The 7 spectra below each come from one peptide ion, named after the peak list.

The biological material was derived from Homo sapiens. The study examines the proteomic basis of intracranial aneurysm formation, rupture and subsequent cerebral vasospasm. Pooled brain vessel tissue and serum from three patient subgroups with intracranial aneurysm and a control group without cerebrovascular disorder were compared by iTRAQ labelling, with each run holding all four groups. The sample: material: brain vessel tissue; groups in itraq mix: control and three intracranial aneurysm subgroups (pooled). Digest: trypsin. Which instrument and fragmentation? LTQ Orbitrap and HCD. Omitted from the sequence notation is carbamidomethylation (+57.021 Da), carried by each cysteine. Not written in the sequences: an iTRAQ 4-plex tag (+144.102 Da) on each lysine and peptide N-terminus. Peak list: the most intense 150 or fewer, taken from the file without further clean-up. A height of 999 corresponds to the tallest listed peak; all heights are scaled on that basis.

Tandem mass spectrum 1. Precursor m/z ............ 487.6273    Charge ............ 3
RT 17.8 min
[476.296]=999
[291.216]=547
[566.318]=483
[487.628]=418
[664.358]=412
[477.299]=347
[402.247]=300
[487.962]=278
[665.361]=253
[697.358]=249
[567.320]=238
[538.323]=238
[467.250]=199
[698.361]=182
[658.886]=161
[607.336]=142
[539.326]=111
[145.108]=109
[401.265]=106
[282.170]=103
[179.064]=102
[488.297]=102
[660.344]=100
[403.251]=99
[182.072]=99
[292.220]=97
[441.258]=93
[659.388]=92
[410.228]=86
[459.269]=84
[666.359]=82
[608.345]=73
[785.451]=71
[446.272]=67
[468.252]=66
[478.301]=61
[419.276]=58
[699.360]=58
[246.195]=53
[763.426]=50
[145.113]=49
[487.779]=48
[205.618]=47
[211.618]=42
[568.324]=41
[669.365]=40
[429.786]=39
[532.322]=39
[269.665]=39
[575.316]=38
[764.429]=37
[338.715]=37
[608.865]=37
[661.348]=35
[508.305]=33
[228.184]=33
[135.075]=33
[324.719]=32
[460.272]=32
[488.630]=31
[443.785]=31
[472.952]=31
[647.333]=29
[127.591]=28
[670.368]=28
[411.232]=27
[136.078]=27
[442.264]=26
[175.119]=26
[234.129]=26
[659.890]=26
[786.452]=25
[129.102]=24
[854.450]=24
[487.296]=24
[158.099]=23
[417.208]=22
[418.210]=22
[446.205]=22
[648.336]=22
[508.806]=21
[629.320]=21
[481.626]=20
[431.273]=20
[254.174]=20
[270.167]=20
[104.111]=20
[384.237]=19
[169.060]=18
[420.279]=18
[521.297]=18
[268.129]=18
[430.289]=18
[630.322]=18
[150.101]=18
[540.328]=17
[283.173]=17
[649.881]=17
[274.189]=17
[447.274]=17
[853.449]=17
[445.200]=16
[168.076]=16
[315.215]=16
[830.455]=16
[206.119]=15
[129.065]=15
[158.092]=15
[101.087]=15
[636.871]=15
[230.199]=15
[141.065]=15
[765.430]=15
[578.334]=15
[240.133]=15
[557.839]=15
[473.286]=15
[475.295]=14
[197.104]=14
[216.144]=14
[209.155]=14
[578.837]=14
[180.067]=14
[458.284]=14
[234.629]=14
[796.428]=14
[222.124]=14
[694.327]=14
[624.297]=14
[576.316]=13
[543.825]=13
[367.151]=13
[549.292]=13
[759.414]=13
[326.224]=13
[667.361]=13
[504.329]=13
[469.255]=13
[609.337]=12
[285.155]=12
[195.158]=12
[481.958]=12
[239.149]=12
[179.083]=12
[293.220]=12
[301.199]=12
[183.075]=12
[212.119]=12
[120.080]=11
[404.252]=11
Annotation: y1 +R at 175.119; y4 +ASI at 446.272; y5 +E at 575.316; y7 +PI at 785.451; y9(2+) +GK at 557.839; b4(2+) at 338.715; b6(2+) +PI at 443.785; b7(2+) +E at 508.305; b8(2+) +A at 543.825; y1-NH3 at 158.092; b9-H2O(2+) at 578.334; prec-H2O(3+) at 481.626; prec(3+) at 487.628; cleaved tag at 145.108; y4 isotope at 447.274; prec-H2O(3+) isotope at 481.958; prec(3+) isotope at 487.962; prec(3+) 2nd isotope at 488.297; prec(3+) 3rd isotope at 488.630; b7(2+) isotope at 508.806; y5 isotope at 576.316; b9-H2O(2+) isotope at 578.837; y7 isotope at 786.452
Best match: TTGKPIEASIR
Probability correct: 0.90
Precursor mass error: -0.1 ppm; Intensity explained: 15%

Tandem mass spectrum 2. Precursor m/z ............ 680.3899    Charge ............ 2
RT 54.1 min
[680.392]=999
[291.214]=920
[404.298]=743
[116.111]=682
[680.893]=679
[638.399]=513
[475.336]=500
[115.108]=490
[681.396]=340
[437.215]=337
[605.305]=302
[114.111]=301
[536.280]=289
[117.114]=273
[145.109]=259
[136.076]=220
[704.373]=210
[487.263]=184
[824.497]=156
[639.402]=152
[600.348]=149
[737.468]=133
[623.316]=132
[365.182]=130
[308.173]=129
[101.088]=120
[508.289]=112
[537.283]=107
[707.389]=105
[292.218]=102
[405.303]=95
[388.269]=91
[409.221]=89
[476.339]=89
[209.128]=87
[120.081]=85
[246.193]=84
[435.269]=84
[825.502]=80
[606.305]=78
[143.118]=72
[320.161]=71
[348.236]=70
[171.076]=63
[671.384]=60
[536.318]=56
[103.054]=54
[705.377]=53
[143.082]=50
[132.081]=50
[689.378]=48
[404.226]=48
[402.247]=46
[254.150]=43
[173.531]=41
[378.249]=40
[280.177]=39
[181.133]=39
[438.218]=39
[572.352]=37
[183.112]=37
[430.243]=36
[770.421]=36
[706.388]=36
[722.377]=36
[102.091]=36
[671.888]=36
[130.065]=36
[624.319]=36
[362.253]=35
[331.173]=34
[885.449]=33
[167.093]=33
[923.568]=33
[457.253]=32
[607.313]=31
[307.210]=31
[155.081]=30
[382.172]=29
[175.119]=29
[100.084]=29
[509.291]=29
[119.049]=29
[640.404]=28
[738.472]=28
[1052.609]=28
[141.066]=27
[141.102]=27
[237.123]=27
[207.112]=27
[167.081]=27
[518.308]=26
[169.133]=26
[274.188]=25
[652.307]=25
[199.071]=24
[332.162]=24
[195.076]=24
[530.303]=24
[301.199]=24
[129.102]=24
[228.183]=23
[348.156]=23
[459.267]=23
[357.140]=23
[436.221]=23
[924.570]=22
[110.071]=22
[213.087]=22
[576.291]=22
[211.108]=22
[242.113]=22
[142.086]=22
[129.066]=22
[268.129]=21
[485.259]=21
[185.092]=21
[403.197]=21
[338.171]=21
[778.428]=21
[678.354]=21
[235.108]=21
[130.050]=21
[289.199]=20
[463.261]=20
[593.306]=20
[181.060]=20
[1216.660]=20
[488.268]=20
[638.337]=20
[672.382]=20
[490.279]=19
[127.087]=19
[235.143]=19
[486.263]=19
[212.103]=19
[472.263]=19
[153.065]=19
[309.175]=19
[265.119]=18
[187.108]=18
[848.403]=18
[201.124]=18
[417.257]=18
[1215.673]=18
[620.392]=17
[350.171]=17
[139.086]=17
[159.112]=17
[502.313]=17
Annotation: y1 +K at 291.214; y2 +L at 404.298; y3 +A at 475.336; y4 +Y at 638.399; y5 +V at 737.468; y6 +S at 824.497; y7 +V at 923.568; y8 +E at 1052.609; b1 +Y at 308.173; b2 +E at 437.215; b3 +V at 536.280; b4 +S at 623.316; b5 +V at 722.377; b6 +Y at 885.449; y1-NH3 at 274.188; y4-H2O at 620.392; b4-H2O at 605.305; b5-H2O at 704.373; a1 at 280.177; a2 at 409.221; a3 at 508.289; prec-H2O(2+) at 671.384; prec(2+) at 680.392; int VS-CO at 159.112; int VS at 187.108; int YA-CO at 207.112; int YA at 235.108; int SVY-H2O at 332.162; int SVY at 350.171; imm Y at 136.076; cleaved tag at 145.109; reporter at 114.111; reporter at 115.108; reporter at 116.111; reporter at 117.114; y1 isotope at 292.218; b1 isotope at 309.175; y2 isotope at 405.303; b2 isotope at 438.218; y3 isotope at 476.339; a3 isotope at 509.291; b3 isotope at 537.283; b4-H2O isotope at 606.305; b4-H2O 2nd isotope at 607.313; b4 isotope at 624.319; y4 isotope at 639.402; y4 2nd isotope at 640.404; prec-H2O(2+) isotope at 671.888; prec(2+) isotope at 680.893; prec(2+) 2nd isotope at 681.396; b5-H2O isotope at 705.377; y5 isotope at 738.472; y6 isotope at 825.502; y7 isotope at 924.570
Best match: YEVSVYALK
Probability correct: 0.99
Precursor mass error: -2.7 ppm; Intensity explained: 74%

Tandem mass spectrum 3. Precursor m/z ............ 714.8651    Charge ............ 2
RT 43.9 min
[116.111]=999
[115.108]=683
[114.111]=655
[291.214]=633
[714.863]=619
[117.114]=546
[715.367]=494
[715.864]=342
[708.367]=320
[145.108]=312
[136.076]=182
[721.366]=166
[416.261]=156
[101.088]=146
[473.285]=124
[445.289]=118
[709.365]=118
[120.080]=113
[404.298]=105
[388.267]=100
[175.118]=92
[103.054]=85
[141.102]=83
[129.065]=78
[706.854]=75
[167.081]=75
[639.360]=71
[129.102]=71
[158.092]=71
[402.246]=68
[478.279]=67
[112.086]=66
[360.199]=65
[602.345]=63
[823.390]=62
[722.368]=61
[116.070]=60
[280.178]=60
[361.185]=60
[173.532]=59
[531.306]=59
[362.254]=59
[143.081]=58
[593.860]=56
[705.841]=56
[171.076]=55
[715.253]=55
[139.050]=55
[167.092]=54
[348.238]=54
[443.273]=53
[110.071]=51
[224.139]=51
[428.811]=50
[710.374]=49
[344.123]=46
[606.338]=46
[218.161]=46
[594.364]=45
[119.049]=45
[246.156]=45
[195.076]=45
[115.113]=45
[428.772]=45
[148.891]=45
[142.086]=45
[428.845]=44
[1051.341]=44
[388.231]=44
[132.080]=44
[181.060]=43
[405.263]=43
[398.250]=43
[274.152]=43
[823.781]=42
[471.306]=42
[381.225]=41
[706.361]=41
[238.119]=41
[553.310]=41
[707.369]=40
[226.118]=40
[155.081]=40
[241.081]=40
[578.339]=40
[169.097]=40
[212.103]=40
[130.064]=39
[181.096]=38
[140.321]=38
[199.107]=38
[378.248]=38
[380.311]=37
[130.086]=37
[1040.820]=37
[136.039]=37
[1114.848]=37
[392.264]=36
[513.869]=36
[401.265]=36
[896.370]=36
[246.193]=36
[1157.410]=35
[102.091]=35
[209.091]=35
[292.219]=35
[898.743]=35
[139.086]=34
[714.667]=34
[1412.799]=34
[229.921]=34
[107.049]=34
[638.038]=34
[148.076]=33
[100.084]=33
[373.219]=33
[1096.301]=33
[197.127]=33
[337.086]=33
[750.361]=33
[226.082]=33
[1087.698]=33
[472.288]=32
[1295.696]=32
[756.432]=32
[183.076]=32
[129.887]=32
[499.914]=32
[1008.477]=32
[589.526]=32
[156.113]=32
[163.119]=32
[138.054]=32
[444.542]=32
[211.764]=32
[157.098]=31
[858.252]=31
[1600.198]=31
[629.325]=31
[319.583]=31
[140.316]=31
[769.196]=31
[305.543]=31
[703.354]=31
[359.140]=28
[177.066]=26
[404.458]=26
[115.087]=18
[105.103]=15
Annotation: y1 +R at 175.118; y3 +QL at 416.261; y5 +YE at 708.367; y6 +D at 823.390; y8 +GQ at 1008.477; b3 +YLG at 478.279; b4 +Q at 606.338; b5 +D at 721.366; y1-NH3 at 158.092; y3-H2O at 398.250; b5-H2O at 703.354; a1 at 280.178; a4 at 578.339; prec-NH3(2+) at 706.361; prec(2+) at 714.863; imm R-NH3 at 112.086; imm Y at 136.076; cleaved tag at 145.108; reporter at 114.111; reporter at 115.108; reporter at 115.113; reporter at 116.111; reporter at 117.114; y5 isotope at 709.365; y5 2nd isotope at 710.374; prec(2+) isotope at 715.367; prec(2+) 2nd isotope at 715.864; b5 isotope at 722.368
Best match: YLGQDYEQLR
Probability correct: 0.98
Precursor mass error: -0.7 ppm; Intensity explained: 51%

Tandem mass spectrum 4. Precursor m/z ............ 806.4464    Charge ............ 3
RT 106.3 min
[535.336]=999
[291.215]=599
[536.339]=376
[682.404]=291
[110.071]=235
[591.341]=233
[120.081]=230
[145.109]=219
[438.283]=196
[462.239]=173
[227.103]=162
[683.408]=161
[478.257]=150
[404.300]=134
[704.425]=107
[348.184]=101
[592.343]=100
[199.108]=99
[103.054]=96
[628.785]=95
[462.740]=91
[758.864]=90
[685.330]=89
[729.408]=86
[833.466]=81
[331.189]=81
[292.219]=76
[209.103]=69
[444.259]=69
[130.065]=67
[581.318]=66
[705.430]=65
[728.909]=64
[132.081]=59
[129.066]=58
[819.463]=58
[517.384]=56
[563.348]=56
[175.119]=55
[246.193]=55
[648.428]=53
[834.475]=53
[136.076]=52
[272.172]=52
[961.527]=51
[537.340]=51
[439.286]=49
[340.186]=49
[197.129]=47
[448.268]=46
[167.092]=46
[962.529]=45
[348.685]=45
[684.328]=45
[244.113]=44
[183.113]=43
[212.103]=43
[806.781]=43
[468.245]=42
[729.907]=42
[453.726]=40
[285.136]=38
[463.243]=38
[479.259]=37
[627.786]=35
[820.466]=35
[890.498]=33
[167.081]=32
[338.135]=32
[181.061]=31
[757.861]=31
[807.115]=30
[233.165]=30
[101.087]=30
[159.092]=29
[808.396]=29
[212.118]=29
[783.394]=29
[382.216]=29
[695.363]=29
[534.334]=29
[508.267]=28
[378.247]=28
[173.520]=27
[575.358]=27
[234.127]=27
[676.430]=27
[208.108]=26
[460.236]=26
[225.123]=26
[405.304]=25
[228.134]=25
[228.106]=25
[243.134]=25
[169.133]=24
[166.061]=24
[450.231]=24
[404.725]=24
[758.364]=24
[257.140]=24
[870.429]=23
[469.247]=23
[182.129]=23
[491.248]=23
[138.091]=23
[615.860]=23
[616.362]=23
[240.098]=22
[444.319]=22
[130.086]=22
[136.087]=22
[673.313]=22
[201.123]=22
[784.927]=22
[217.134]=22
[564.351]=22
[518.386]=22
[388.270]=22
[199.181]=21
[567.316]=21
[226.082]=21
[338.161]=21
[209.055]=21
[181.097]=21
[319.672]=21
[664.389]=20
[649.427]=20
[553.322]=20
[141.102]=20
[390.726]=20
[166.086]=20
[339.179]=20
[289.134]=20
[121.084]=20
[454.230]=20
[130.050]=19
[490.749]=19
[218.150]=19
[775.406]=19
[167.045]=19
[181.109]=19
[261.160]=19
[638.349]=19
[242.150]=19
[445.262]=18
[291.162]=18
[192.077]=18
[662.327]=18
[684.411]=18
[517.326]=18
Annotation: y1 +K at 291.215; y2 +F at 438.283; y3 +P at 535.336; y4 +F at 682.404; y5 +H at 819.463; y6 +A at 890.498; y9(2+) +IQV at 615.860; y11(2+) +PE at 728.909; b1 +W at 331.189; b2 +F at 478.257; b3 +L at 591.341; b4 +L at 704.425; b5 +E at 833.466; b6 +Q at 961.527; y3-H2O at 517.326; y4-H2O at 664.389; a3 at 563.348; a4 at 676.430; int AH-CO at 181.109; int PE-CO at 199.108; int AH at 209.103; int LE-H2O at 225.123; int PE at 227.103; int QV at 228.134; int FL-CO at 233.165; int IQ at 242.150; int LE at 243.134; int HF-CO at 257.140; int FL at 261.160; int HF at 285.136; int PEI at 340.186; int LEQP at 468.245; int PEIQV at 567.316; int PEIQVA at 638.349; imm H at 110.071; imm F at 120.081; imm W at 159.092; cleaved tag at 145.109; imm F isotope at 121.084; int PE isotope at 228.106; y1 isotope at 292.219; y2 isotope at 439.286; int LEQP isotope at 469.247; b2 isotope at 479.259; y3 isotope at 536.339; y3 2nd isotope at 537.340; a3 isotope at 564.351; b3 isotope at 592.343; y9(2+) isotope at 616.362; y4 isotope at 683.408; y4 2nd isotope at 684.411; b4 isotope at 705.430; y11(2+) isotope at 729.408; y11(2+) 2nd isotope at 729.907; y5 isotope at 820.466; b5 isotope at 834.475; b6 isotope at 962.529
Best match: WFLLEQPEIQVAHFPFK
Probability correct: 0.99
Precursor mass error: -0.6 ppm; Intensity explained: 62%

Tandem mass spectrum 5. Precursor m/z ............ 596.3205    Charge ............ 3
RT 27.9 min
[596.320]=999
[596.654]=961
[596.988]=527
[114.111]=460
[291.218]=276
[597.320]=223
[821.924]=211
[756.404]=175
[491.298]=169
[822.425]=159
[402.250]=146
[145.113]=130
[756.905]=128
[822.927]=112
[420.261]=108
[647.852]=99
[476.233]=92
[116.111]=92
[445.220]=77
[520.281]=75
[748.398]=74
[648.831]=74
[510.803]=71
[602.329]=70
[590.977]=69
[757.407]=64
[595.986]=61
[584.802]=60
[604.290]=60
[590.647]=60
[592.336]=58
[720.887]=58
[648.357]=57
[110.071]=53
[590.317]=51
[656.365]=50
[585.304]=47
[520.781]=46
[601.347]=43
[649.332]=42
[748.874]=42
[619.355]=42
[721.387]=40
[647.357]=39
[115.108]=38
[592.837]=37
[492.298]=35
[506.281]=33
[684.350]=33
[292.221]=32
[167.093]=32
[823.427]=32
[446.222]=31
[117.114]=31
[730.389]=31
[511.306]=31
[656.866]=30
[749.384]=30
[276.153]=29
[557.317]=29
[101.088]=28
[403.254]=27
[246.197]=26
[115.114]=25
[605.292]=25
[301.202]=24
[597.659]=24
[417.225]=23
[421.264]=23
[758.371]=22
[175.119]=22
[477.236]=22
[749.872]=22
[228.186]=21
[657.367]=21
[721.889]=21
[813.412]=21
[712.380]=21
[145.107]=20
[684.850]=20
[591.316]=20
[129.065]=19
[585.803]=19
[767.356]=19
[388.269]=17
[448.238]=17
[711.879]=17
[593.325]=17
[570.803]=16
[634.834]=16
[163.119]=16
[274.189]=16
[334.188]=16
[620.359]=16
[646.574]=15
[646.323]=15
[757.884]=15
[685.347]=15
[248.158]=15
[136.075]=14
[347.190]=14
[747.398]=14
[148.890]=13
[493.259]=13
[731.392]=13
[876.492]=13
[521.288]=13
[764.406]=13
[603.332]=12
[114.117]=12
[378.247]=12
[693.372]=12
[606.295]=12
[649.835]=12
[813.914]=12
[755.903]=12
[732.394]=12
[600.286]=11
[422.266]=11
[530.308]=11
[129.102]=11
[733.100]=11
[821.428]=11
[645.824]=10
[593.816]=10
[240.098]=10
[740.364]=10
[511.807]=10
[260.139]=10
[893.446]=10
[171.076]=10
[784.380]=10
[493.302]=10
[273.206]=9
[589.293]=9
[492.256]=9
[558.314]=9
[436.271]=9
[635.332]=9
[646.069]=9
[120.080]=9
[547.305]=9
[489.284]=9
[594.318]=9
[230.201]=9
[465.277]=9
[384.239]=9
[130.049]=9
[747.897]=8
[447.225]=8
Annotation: y1 +K at 291.218; y2 +E at 420.261; y3 +A at 491.298; y4 +Q at 619.355; y5 +E at 748.398; y6(2+) +K at 510.803; y7(2+) +Y at 592.336; y8(2+) +Q at 656.365; y9(2+) +E at 720.887; y10(2+) +A at 756.404; b1 +M at 276.153; b2 +A at 347.190; b3 +E at 476.233; b4 +Q at 604.290; b5 +Y at 767.356; b6(2+) +K at 520.281; b7(2+) +E at 584.802; b8(2+) +Q at 648.831; b9(2+) +A at 684.350; b10(2+) +E at 748.874; y1-H2O at 273.206; y1-NH3 at 274.189; y2-H2O at 402.250; y4-H2O at 601.347; y4-NH3 at 602.329; y5-H2O at 730.389; y8-H2O(2+) at 647.357; y8-NH3(2+) at 647.852; y9-H2O(2+) at 711.879; y9-NH3(2+) at 712.380; y10-H2O(2+) at 747.398; b10-NH3(2+) at 740.364; a1 at 248.158; a3 at 448.238; prec-H2O(3+) at 590.317; prec(3+) at 596.320; int YK at 436.271; int KEQ at 530.308; int EQYK at 693.372; imm Y at 136.075; reporter at 114.111; reporter at 114.117; reporter at 115.108; reporter at 115.114; reporter at 116.111; reporter at 117.114; y1 isotope at 292.221; y2-H2O isotope at 403.254; y2 isotope at 421.264; y2 2nd isotope at 422.266; b3 isotope at 477.236; y3 isotope at 492.298; y3 2nd isotope at 493.302; y6(2+) isotope at 511.306; y6(2+) 2nd isotope at 511.807; b6(2+) isotope at 520.781; b6(2+) 2nd isotope at 521.288; b7(2+) isotope at 585.304; b7(2+) 2nd isotope at 585.803; prec-H2O(3+) isotope at 590.647; prec-H2O(3+) 2nd isotope at 590.977; prec-H2O(3+) 3rd isotope at 591.316; y7(2+) isotope at 592.837; prec(3+) isotope at 596.654; prec(3+) 2nd isotope at 596.988; prec(3+) 3rd isotope at 597.320; y4-NH3 isotope at 603.332; b4 isotope at 605.292; b4 2nd isotope at 606.295; y4 isotope at 620.359; y8-NH3(2+) isotope at 648.357; b8(2+) isotope at 649.332; b8(2+) 2nd isotope at 649.835; y8(2+) isotope at 656.866; y8(2+) 2nd isotope at 657.367; b9(2+) isotope at 684.850; b9(2+) 2nd isotope at 685.347; y9(2+) isotope at 721.387; y9(2+) 2nd isotope at 721.889; y5-H2O isotope at 731.392; y5-H2O 2nd isotope at 732.394; y10-H2O(2+) isotope at 747.897; y10(2+) isotope at 756.905; y10(2+) 2nd isotope at 757.407
Best match: MAEQYKEQAEK
Probability correct: 0.99
Precursor mass error: +5.6 ppm; Intensity explained: 79%

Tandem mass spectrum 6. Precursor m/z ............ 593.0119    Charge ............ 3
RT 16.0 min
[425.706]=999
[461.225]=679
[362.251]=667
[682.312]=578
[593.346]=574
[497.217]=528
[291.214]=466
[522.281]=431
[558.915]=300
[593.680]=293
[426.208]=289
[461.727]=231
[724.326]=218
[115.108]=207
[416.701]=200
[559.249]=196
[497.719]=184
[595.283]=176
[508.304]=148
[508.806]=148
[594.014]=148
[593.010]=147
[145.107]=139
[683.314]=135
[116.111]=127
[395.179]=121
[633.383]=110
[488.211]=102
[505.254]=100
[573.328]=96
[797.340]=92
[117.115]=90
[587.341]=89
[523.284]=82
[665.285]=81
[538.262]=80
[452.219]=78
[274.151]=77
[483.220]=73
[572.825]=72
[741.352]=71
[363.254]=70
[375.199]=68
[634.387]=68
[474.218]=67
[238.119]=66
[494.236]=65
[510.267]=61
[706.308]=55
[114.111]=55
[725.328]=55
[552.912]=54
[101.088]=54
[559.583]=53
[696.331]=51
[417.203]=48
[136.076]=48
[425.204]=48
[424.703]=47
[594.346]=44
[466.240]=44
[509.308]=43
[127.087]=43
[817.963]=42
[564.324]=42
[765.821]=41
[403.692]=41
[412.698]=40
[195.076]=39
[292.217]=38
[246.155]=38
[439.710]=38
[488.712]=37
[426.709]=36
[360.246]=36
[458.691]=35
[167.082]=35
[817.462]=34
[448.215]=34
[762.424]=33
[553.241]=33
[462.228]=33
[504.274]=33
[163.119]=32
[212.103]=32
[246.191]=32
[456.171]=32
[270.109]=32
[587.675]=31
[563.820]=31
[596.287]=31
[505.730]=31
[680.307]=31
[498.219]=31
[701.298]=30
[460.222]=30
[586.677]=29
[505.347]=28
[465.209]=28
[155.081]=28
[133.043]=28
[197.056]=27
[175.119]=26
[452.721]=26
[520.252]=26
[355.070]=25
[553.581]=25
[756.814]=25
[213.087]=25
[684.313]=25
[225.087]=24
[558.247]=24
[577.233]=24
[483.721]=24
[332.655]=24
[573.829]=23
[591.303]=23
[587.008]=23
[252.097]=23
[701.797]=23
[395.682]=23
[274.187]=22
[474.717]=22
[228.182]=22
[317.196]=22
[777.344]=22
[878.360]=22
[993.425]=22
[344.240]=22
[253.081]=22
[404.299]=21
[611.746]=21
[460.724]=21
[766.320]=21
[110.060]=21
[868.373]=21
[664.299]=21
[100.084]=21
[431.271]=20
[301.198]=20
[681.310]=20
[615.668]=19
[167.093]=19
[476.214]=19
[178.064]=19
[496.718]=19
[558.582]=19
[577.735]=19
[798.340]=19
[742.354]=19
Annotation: y1 +K at 291.214; y2 +L at 404.299; y3 +T at 505.347; y7(2+) at 508.304; y8(2+) +E at 572.825; b1 +T at 246.155; b3 +KD at 633.383; b3(2+) at 317.196; b4 +E at 762.424; y1-NH3 at 274.187; y8-H2O(2+) at 563.820; prec-NH3(3+) at 587.341; prec(3+) at 593.010; reporter at 114.111; reporter at 115.108; reporter at 116.111; reporter at 117.115; y1 isotope at 292.217; y7(2+) isotope at 508.806; y7(2+) 2nd isotope at 509.308; y8-H2O(2+) isotope at 564.324; y8(2+) isotope at 573.328; y8(2+) 2nd isotope at 573.829; prec-NH3(3+) isotope at 587.675; b3 isotope at 634.387
Best match: TKDEPQRETLK
Probability correct: 0.90
Precursor mass error: +1.8 ppm; Intensity explained: 17%

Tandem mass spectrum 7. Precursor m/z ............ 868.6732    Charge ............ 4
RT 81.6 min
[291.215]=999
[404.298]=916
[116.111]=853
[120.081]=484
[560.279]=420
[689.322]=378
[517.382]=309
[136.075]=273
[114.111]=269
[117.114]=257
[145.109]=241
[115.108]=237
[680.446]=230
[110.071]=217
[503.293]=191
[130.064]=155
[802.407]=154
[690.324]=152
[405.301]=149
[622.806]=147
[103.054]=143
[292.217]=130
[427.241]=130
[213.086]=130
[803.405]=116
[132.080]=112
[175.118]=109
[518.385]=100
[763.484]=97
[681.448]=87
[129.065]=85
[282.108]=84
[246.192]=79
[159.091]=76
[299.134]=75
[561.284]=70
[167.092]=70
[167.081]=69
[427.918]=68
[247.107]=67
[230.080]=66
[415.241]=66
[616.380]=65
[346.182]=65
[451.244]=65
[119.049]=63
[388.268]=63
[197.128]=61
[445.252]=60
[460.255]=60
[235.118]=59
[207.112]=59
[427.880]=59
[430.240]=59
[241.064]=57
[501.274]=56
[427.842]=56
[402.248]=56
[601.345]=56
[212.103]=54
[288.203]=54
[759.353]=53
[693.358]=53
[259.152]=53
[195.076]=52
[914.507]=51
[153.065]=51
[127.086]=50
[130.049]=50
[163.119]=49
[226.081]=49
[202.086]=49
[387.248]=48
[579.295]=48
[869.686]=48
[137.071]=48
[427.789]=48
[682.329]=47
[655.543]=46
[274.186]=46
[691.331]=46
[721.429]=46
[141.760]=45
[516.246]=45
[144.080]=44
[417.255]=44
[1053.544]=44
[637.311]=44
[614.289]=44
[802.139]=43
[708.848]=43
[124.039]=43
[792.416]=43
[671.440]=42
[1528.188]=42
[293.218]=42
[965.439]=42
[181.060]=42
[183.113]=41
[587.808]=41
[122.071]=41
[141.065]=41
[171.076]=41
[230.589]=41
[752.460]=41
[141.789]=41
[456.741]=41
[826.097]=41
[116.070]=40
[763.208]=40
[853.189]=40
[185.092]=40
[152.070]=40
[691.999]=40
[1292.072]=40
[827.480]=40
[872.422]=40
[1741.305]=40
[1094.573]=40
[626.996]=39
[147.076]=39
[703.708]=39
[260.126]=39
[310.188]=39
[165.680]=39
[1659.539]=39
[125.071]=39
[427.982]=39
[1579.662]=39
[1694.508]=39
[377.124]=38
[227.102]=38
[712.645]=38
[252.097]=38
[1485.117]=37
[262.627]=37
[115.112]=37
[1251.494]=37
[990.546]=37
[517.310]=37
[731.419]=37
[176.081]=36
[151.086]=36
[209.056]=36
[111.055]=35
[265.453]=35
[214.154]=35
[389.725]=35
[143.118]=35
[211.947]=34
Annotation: y1 +K at 291.215; y2 +L at 404.298; y3 +L at 517.382; y4 +Y at 680.446; y5 +M(+15.99) at 827.480; y6 +Y at 990.546; b1 +N at 259.152; b2 +S at 346.182; b3 +V at 445.252; b4 +D at 560.279; b5 +E at 689.322; b6 +L at 802.407; y1-NH3 at 274.186; y5-CH4SO at 763.484; b3-H2O at 427.241; a3 at 417.255; imm F at 120.081; imm Y at 136.075; cleaved tag at 145.109; reporter at 114.111; reporter at 115.108; reporter at 115.112; reporter at 116.111; reporter at 117.114; y1 isotope at 292.217; y1 2nd isotope at 293.218; y2 isotope at 405.301; y3 isotope at 518.385; b4 isotope at 561.284; y4 isotope at 681.448; b5 isotope at 690.324; b5 2nd isotope at 691.331; b6 isotope at 803.405
Best match: NSVDELNNNVEAVSQTSSSSFQYM(+15.99)YLLK
Probability correct: 0.90
Precursor mass error: -3.4 ppm; Intensity explained: 54%